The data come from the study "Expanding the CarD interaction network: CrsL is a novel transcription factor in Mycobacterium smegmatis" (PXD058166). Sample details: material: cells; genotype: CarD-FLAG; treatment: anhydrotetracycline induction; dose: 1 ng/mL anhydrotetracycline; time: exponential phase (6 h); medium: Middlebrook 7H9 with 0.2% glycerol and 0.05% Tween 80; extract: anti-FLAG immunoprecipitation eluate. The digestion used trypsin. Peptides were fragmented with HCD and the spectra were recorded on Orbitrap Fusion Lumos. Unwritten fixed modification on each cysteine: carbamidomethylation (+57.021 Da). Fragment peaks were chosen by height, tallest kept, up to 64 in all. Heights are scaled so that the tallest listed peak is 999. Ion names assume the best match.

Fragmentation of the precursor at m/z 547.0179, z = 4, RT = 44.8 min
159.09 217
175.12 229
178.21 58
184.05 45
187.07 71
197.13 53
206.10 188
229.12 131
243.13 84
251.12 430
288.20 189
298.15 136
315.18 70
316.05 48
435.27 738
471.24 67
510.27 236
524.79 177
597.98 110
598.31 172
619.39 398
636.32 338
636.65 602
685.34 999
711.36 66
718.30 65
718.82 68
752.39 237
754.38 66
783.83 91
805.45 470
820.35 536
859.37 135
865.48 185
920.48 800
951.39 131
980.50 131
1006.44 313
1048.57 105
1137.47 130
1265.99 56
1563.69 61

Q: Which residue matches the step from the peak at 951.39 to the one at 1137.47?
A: The gap equals 186.08 and corresponds to tryptophan (W), which has a residue mass of 186.08.

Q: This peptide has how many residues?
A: Length: 18 residues.

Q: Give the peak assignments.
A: 175.12 = y1; 288.20 = y2; 435.27 = y3; 619.39 = y5; 805.45 = y7; 920.48 = y8; 1048.57 = y9; 524.79 = y9++; 754.38 = y13++; 597.98 = y15+++; 636.32 = y16+++; 685.34 = y17+++; 951.39 = b8; 1137.47 = b9; 783.83 = b13++; 251.12 = a2; 187.07 = int. GE; 315.18 = int. WK; 159.09 = immonium W; 598.31 = y15+++ iso1; 636.65 = y16+++ iso1

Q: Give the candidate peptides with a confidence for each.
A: MFDRQSGEWKDGEALFLR
Posterior probability: 99%
Close rivals: none in contention

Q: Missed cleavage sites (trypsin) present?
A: Yes, 2: after R4 and K10.